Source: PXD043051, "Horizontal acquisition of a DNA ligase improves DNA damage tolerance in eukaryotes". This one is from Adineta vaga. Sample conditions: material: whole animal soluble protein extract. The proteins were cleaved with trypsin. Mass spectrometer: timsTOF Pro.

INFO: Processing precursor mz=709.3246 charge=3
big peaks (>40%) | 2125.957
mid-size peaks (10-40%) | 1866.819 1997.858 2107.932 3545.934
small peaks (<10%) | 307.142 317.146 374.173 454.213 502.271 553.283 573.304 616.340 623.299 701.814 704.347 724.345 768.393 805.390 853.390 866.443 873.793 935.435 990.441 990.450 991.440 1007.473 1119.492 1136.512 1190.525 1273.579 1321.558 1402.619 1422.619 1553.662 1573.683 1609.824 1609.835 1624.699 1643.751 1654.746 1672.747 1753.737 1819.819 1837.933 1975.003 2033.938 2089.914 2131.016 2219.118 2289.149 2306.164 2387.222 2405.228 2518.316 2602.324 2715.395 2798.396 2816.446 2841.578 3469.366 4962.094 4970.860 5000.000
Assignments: y2 +C[Carbamidomethyl]K (307.142), y3 +F (454.213), y4 +V (553.283), y6 +GN (724.345), y7 +E (853.390), y8 +H (990.450), y9 +E (1119.492), y10 +A (1190.525), y11 +M (1321.558), y12 +T (1422.619), y13 +M (1553.662), y14 +A (1624.699), y15 +E (1753.737), y16 +L (1866.819), y17 +M (1997.858), b4 (502.271), b5 +A (573.304), b6 +M (704.347), b7 +T (805.390), b9 +MA (1007.473), b10 +E (1136.512), b11 +H (1273.579), b12 +E (1402.619), b12²⁺ (701.814), b14 +GN (1573.683), b15 +V (1672.747), b16 +F (1819.819), b17²⁺ +C[Carbamidomethyl] (990.441), b15-H2O (1654.746), parent (2125.957), internal MLE (374.173)
First choice: KMLEAMTMAEHEGNVFC[Carbamidomethyl]K, probability 0.99
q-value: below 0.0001